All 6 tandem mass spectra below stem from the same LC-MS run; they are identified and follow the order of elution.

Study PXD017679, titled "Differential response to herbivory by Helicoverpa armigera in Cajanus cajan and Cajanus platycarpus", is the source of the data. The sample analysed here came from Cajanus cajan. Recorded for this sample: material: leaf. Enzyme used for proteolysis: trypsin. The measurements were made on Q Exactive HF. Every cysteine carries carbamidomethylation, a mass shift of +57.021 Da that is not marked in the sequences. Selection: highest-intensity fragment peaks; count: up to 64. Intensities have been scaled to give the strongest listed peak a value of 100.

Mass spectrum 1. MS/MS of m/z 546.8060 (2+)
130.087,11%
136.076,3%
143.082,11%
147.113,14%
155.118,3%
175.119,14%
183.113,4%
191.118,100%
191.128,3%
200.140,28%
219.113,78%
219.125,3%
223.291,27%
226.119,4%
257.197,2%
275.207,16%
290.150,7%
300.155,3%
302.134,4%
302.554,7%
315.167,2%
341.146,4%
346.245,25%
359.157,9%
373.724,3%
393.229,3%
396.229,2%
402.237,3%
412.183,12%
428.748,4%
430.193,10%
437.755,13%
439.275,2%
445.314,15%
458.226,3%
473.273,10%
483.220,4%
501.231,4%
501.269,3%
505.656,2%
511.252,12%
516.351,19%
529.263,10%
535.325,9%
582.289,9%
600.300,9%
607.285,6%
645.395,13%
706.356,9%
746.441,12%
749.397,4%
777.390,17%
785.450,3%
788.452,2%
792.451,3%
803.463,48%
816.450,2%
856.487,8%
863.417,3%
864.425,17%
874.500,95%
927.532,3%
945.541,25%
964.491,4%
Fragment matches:
  130.087 y1-NH3
  143.082 AA internal
  147.113 y1
  191.118 a2
  200.140 AK internal
  219.113 b2
  257.197 y2-H2O
  275.207 y2
  290.150 b3
  300.155 EAV internal
  302.134 TEA internal
  346.245 y3
  359.157 AGTE internal
  373.724 y7++
  393.229 y8-H2O++
  402.237 y8++
  428.748 y9-H2O++
  437.755 y9++
  445.314 y4
  473.273 y10++
  516.351 y5
  645.395 y6
  746.441 y7
  785.450 y8-H2O
  803.463 y8
  856.487 y9-H2O
  874.500 y9
  927.532 y10-H2O
  945.541 y10
Putative peptide: FAAGTEAVAKK - 0.99
PTMs: none
Share of listed intensity explained: 71%
Precursor neutral mass: 1091.597 Da

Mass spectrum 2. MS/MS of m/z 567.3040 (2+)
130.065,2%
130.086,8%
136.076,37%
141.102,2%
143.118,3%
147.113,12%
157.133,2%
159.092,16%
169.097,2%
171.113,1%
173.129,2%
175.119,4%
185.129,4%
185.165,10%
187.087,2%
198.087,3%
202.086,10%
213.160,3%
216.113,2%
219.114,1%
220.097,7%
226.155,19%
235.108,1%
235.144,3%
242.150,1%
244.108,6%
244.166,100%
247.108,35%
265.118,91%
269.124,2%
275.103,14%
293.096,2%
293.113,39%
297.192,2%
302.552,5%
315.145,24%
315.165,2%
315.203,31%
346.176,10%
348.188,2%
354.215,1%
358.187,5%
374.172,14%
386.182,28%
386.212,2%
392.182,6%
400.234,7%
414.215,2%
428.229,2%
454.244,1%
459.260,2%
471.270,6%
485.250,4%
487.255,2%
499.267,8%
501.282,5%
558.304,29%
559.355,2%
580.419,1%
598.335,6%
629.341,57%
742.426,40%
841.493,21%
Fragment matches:
  130.086 y1-NH3
  136.076 Y immonium
  141.102 AP-CO internal
  147.113 y1
  157.133 IA-CO internal
  159.092 W immonium
  169.097 AP internal
  185.129 IA internal
  185.165 VI-CO internal
  213.160 VI internal
  216.113 GW-CO internal
  226.155 y2-H2O
  242.150 IAG internal
  244.108 GW internal
  244.166 y2
  265.118 a2
  275.103 b2-H2O
  293.113 b2
  297.192 y3-H2O
  315.145 AGW internal
  315.203 y3
  374.172 b3-H2O
  386.182 AGWA internal
  392.182 b3
  428.229 IAGW internal
  487.255 b4-H2O
  501.282 y4
  558.304 y5
  629.341 y6
  742.426 y7
  841.493 y8
Putative peptide: EYVIAGWAPK - 0.99
PTMs: none
Share of listed intensity explained: 81%
Precursor neutral mass: 1132.593 Da

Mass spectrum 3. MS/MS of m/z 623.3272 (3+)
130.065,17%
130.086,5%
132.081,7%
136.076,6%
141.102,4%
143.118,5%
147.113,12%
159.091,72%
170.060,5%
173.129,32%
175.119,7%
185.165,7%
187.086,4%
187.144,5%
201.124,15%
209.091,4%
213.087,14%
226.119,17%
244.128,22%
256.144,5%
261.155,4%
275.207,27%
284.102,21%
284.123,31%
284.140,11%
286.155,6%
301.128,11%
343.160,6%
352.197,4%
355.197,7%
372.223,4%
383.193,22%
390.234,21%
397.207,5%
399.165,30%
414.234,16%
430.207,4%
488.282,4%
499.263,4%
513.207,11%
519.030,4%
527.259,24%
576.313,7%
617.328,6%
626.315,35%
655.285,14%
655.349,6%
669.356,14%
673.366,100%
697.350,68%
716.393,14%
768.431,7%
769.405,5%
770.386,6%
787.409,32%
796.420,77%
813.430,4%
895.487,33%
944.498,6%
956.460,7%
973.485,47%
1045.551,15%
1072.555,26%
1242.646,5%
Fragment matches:
  130.086 y1-NH3
  147.113 y1
  159.091 W immonium
  213.087 PD internal
  226.119 b2-H2O
  244.128 b2
  256.144 b5++
  275.207 y2
  284.123 b3-NH3
  284.140 PW internal
  286.155 VW internal
  301.128 WN internal
  372.223 y3-H2O
  383.193 DGLP internal
  390.234 y3
  397.207 b4-NH3
  399.165 PWD internal
  414.234 b4
  430.207 WDK internal
  499.263 VVWN internal
  513.207 NPWD internal
  527.259 PWDK internal
  576.313 y4
  617.328 parent-H2O+++
  626.315 b6
  655.349 y5-H2O
  669.356 a7
  673.366 y5
  697.350 b7
  769.405 y6-H2O
  770.386 y6-NH3
  787.409 y6
  796.420 b8
  895.487 b9
  956.460 y7-NH3
  973.485 y7
  1072.555 y8
Putative peptide: KDGLPDAVVWNPWDKK - 0.99
PTMs: none
Share of listed intensity explained: 79%
Precursor neutral mass: 1866.960 Da

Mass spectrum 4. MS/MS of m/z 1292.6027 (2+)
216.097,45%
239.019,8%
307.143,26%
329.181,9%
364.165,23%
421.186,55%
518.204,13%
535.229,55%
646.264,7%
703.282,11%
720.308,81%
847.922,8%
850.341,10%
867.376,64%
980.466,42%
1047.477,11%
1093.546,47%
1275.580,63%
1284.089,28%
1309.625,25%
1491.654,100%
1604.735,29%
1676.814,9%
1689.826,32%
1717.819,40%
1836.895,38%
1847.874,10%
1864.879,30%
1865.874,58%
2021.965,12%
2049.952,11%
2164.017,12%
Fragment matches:
  216.097 b2
  307.143 y2
  329.181 b3
  364.165 y3
  421.186 y4
  518.204 y5-NH3
  535.229 y5
  646.264 y6-NH3
  703.282 y7-NH3
  720.308 y7
  850.341 y8-NH3
  867.376 y8
  980.466 y9
  1047.477 b9
  1093.546 y10
  1275.580 b11
  1284.089 parent-NH3++
  1309.625 y12
  1491.654 b13
  1604.735 b14
  1676.814 y15-NH3
  1689.826 a15
  1717.819 b15
  1836.895 a16
  1847.874 b16-NH3
  1864.879 b16
  1865.874 y17
  2021.965 a18
  2049.952 b18
  2164.017 b19
Putative peptide: SQICMVGDRLDTDILFGQNGGCK - 0.99
PTMs: only the fixed ones
Share of listed intensity explained: 98%
Precursor neutral mass: 2583.191 Da

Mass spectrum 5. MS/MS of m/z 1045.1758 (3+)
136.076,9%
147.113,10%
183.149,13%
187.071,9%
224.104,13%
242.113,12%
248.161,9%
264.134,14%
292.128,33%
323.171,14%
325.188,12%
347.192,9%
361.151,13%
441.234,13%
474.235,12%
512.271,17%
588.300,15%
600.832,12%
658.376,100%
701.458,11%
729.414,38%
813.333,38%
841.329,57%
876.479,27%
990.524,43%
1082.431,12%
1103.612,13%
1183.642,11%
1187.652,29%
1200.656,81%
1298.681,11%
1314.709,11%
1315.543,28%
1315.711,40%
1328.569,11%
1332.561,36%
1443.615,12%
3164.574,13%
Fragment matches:
  136.076 Y immonium
  147.113 y1
  224.104 PGS-H2O internal
  242.113 PGS internal
  264.134 a2
  292.128 b2
  325.188 NPL internal
  347.192 y3
  361.151 b3-H2O
  441.234 PTLE internal
  474.235 b4-H2O
  512.271 PTLEA internal
  600.832 y11++
  658.376 y6
  729.414 y7
  876.479 y8
  990.524 y9
  1103.612 y10
  1183.642 y11-NH3
  1200.656 y11
  1314.709 y12
  1315.543 b11-NH3
  1332.561 b11
Putative peptide: QYSLPPHECGYPGSVFNPLNFAPTLEAK - 0.90
PTMs: only the fixed ones
Share of listed intensity explained: 66%
Precursor neutral mass: 3132.506 Da

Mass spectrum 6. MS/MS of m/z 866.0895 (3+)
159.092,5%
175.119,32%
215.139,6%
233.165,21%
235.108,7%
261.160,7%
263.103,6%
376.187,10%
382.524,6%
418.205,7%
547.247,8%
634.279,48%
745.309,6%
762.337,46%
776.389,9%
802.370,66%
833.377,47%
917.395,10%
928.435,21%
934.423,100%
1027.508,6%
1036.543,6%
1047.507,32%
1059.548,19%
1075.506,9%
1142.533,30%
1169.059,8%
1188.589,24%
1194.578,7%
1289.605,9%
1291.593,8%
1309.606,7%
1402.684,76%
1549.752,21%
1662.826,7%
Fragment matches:
  175.119 y1
  215.139 LT internal
  233.165 a2
  235.108 FD-CO internal
  261.160 b2
  263.103 FD internal
  376.187 b3
  418.205 y3
  547.247 y4
  634.279 y5
  745.309 y6-NH3
  762.337 y6
  833.377 y7
  917.395 y8-NH3
  934.423 y8
  1047.507 y9
  1059.548 b9
  1188.589 b10
  1194.578 y10
  1291.593 y11-H2O
  1309.606 y11
  1402.684 b12
  1549.752 b13
  1662.826 b14
Putative peptide: IFDVARLEDEVDFLTAQSEQDR - 0.99
PTMs: none
Share of listed intensity explained: 76%
Precursor neutral mass: 2595.247 Da